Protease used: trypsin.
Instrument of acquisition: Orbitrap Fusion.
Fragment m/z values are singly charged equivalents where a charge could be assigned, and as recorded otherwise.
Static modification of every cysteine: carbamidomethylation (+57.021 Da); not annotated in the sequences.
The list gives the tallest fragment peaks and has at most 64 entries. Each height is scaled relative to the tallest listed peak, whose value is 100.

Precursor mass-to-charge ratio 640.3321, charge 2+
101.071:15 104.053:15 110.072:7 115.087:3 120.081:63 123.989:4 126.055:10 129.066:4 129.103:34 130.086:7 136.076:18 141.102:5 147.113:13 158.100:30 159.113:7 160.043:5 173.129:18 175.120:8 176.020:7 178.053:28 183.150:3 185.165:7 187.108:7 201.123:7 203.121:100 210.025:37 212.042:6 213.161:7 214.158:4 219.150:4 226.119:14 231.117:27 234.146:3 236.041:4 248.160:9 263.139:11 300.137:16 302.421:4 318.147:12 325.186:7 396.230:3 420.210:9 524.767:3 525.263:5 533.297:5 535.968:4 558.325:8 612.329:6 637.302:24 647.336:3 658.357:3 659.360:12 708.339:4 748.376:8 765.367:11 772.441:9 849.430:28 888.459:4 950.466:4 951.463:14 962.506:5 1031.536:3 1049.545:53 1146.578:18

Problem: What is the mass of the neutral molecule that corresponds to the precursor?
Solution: With 1.00728 as the proton mass, (m/z − 1.00728) × 2 = 1278.650 Da.

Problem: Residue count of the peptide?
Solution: Number of residues: 12.

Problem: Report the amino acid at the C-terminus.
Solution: Lysine (K)

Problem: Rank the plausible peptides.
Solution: MVSITTNLGDTK
Estimated confidence: 99%

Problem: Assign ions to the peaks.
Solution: imm M at 104.053, y1-H2O at 129.103, y1-NH3 at 130.086, y1 at 147.113, a2 at 203.121, b2 at 231.117, y2 at 248.160, b3-H2O at 300.137, b3 at 318.147, y4 at 420.210, y5 at 533.297, y6 at 647.336, y7 at 748.376, y8 at 849.430, y9 at 962.506, y10-H2O at 1031.536, y10 at 1049.545

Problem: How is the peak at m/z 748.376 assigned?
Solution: m/z 748.376 is assigned as y7, that is, the last 7 residues (TNLGDTK), charge 1+.